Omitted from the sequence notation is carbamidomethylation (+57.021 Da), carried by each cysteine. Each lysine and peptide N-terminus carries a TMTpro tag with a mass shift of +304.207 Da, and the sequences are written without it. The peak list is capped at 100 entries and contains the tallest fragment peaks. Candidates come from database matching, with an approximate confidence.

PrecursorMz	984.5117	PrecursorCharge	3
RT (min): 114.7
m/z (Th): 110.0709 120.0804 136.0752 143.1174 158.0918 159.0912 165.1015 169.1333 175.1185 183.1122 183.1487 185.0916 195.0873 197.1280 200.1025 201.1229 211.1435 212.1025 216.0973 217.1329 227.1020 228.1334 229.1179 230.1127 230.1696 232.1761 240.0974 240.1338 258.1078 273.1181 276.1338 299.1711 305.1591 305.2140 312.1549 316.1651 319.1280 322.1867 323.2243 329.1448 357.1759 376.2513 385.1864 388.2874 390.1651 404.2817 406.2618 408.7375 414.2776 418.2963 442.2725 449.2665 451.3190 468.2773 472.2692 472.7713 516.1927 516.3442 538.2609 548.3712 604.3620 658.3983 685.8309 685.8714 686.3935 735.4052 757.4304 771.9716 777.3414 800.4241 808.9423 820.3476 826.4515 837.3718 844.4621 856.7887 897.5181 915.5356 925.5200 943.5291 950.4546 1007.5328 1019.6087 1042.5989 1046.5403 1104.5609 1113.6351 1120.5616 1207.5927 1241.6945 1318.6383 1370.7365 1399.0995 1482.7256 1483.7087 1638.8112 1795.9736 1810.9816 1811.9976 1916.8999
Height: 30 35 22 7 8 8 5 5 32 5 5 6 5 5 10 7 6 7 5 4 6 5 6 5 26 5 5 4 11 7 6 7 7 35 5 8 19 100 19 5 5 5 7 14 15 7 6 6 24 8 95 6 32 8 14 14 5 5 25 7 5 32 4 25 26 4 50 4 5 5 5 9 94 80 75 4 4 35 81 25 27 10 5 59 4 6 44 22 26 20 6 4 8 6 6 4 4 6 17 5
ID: HPFASVVAQEVFQSGIIPSDTDFR
Confidence: confident, 99%
Formula: C128[13C]7H204N32[15N]2O40
Theoretical neutral mass: 2950.5150 Da
Mass error: -0.6 ppm
Bond coverage: 18 of 23
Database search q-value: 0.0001
Protein's organism: Mus musculus
Neutral mass: 2950.513 Da
Fragment matches: 175.1185 (y1) | 322.1867 (y2) | 538.2609 (y4) | 837.3718 (y7) | 950.4546 (y8) | 1120.5616 (y10) | 1207.5927 (y11) | 1482.7256 (y13) | 442.2725 (b1) | 686.3935 (b3) | 757.4304 (b4) | 844.4621 (b5) | 943.5291 (b6) | 472.2692 (b6^2) | 1042.5989 (b7) | 1113.6351 (b8) | 1241.6945 (b9) | 1370.7365 (b10) | 685.8714 (b10^2) | 735.4052 (b11^2) | 808.9423 (b12^2) | 158.0918 (y1-NH3) | 305.1591 (y2-NH3) | 820.3476 (y7-NH3) | 826.4515 (b5-H2O) | 925.5200 (b6-H2O) | 800.4241 (b12-NH3^2) | 414.2776 (a1) | 658.3983 (a3) | 915.5356 (a6) | 183.1487 (internal-IP-CO) | 185.0916 (internal-PS) | 200.1025 (internal-AQ) | 201.1229 (internal-EV-CO) | 211.1435 (internal-IP) | 216.0973 (internal-QS) | 229.1179 (internal-EV) | 230.1127 (internal-QE-CO) | 240.0974 (internal-QE-H2O) | 258.1078 (internal-QE) | 273.1181 (internal-QSG) | 276.1338 (internal-FQ) | 299.1711 (internal-VAQ) | 316.1651 (internal-PFA) | 329.1448 (internal-AQE) | 357.1759 (internal-QEV) | 516.1927 (internal-PSDTD) | 110.0709 (imm(H)) | 120.0804 (imm(F)) | 305.2140 (intact tag) | 472.7713 (b6^2 isotope)

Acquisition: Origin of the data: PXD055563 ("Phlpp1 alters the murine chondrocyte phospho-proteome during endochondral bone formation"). The sample is from Mus musculus. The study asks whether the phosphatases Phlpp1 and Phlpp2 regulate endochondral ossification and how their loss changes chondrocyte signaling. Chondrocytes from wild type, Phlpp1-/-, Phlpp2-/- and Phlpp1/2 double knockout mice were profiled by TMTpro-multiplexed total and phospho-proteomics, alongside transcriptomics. Sample details: material: chondrocytes; extract: total protein (unenriched); fraction: 10. Protein digestion was performed with trypsin. The instrument was Orbitrap Fusion Lumos.